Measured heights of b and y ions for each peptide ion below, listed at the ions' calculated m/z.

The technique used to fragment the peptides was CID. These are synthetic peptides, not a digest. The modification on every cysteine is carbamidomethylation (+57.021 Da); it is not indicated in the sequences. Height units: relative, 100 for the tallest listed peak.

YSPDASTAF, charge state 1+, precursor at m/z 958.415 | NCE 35
425.203 2 y4
463.182 2 b4
496.240 1 y5
534.219 13 b5
621.251 10 b6
708.320 100 y7
722.299 19 b7
793.336 84 b8
795.352 2 y8

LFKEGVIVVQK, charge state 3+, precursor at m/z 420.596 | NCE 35
147.113 4 y1
237.158 17 y4^2+
261.160 11 b2
275.171 5 y2
293.700 45 y5^2+
337.697 17 b6^2+
343.234 1 y6^2+
371.745 4 y7^2+
374.240 62 y3
389.255 3 b3
394.239 30 b7^2+
443.773 8 b8^2+
473.308 100 y4
493.308 3 b9^2+
500.314 71 y9^2+
518.297 2 b4
557.337 3 b10^2+
573.848 60 y10^2+
575.319 3 b5
586.392 35 y5
674.387 52 b6
787.471 17 b7
871.525 2 y8
886.540 2 b8

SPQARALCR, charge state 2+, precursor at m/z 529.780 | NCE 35
175.119 48 y1
185.092 8 b2
313.151 8 b3
335.150 24 y2
338.190 8 y5^2+
362.709 8 b7^2+
373.708 20 y6^2+
384.188 16 b4
437.737 40 y7^2+
442.724 32 b8^2+
448.234 40 y3
486.264 40 y8^2+
519.271 100 y4
540.289 28 b5
611.326 20 b6
675.372 8 y5
724.410 64 b7
746.409 12 y6
884.441 72 b8

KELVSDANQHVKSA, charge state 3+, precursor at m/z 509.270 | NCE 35
177.087 9 y2
186.118 2 b3^2+
235.652 2 b4^2+
258.145 8 b2
271.158 6 y5^2+
305.182 14 y3
335.188 5 y6^2+
371.229 6 b3
372.200 1 b7^2+
392.209 12 y7^2+
404.250 14 y4
427.728 74 y8^2+
429.222 31 b8^2+
470.297 44 b4
485.241 19 y9^2+
493.251 31 b9^2+
528.757 20 y10^2+
541.309 16 y5
557.329 5 b5
561.781 18 b10^2+
578.291 15 y11^2+
611.315 49 b11^2+
634.833 56 y12^2+
669.368 5 y6
672.356 34 b6
675.362 56 b12^2+
699.355 100 y13^2+
718.878 6 b13^2+
743.393 8 b7
783.411 5 y7
854.448 4 y8
857.436 8 b8
969.475 2 y9
985.495 2 b9
1056.507 4 y10

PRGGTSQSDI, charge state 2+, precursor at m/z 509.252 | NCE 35
247.129 5 y2
254.161 3 b2
334.161 7 y3
342.675 4 b7^2+
368.204 3 b4
386.191 4 b8^2+
443.704 100 b9^2+
462.219 1 y4
469.252 4 b5
556.284 3 b6
684.342 17 b7
764.342 2 y8
771.374 8 b8
886.401 7 b9

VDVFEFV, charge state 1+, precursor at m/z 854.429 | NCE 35
314.171 1 b3
394.197 2 y3
461.239 5 b4
541.266 4 y4
590.282 41 b5
640.334 4 y5
737.350 100 b6

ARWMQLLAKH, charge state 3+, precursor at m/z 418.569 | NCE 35
156.077 54 y1
178.108 1 y3^2+
207.616 1 b3^2+
228.146 9 b2
234.650 92 y4^2+
273.136 5 b4^2+
284.172 9 y2
291.192 25 y5^2+
337.166 49 b5^2+
355.209 77 y3
393.708 33 b6^2+
450.250 14 b7^2+
468.293 100 y4
485.768 4 b8^2+
513.781 14 y8^2+
545.265 55 b4
549.816 7 b9^2+
581.377 65 y5
591.832 6 y9^2+
673.324 67 b5
709.436 5 y6
786.408 37 b6
899.492 5 b7
970.529 10 b8

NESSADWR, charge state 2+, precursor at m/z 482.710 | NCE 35
175.119 2 y1
244.093 43 b2
331.125 8 b3
361.198 33 y2
418.157 4 b4
425.688 4 y7^2+
476.225 25 y3
547.262 13 y4
604.221 14 b6
634.294 24 y5
721.326 100 y6

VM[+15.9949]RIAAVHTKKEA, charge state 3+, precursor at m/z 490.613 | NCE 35
347.193 25 y3
357.201 100 y6^2+
406.735 12 y7^2+
447.753 100 b8^2+
475.287 50 y4
477.772 12 y9^2+
562.324 37 b10^2+
576.335 87 y5
626.371 62 b11^2+
658.370 50 b6
713.394 50 y6
757.439 100 b7

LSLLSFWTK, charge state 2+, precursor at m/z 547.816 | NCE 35
201.123 14 b2
248.160 10 y2
314.207 19 b3
391.216 1 y6^2+
427.292 28 b4
434.240 15 y3
447.758 22 y7^2+
491.274 5 y8^2+
514.324 9 b5
581.308 26 y4
661.392 4 b6
668.340 100 y5
781.424 58 y6
847.471 8 b7
894.508 61 y7
948.519 4 b8
981.540 13 y8

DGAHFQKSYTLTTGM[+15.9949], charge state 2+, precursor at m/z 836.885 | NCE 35
324.122 17 y3
381.152 12 b4
425.170 35 y4
528.220 19 b5
538.254 13 y5
568.262 1 b10^2+
624.804 4 b11^2+
639.302 19 y6
646.813 2 y11^2+
656.279 30 b6
675.328 13 b12^2+
715.343 27 y12^2+
725.852 25 b13^2+
750.861 8 y13^2+
754.362 30 b14^2+
779.372 100 y14^2+
784.374 19 b7
802.365 7 y7
871.406 7 b8
889.397 10 y8
1017.492 22 y9
1034.469 28 b9
1135.517 24 b10
1145.551 12 y10
1248.601 88 b11
1292.619 19 y11
1349.648 42 b12
1450.696 6 b13
1507.718 4 b14

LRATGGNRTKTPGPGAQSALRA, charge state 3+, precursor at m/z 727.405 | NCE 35
270.192 5 b2
359.240 1 y3
413.736 6 b8^2+
430.277 2 y4
435.743 7 y9^2+
442.277 2 b4
464.260 4 b9^2+
499.299 2 b5
512.780 15 y11^2+
517.309 5 y5
528.307 8 b10^2+
556.320 6 b6
563.304 3 y12^2+
578.831 3 b11^2+
627.352 3 y13^2+
645.368 9 y6
655.868 7 b13^2+
670.363 7 b7
677.875 5 y14^2+
704.394 100 b14^2+
716.405 29 y7
755.926 4 y15^2+
768.424 2 b16^2+
773.426 4 y8
812.948 2 y16^2+
826.464 1 b8
832.453 8 b17^2+
841.458 4 y17^2+
870.479 14 y9
875.969 3 b18^2+
911.488 14 b19^2+
920.493 20 y19^2+
927.512 9 b9
956.011 60 y20^2+
968.030 4 b20^2+
1024.553 38 y11
1125.601 4 y12
1253.707 3 b12
1354.744 4 y14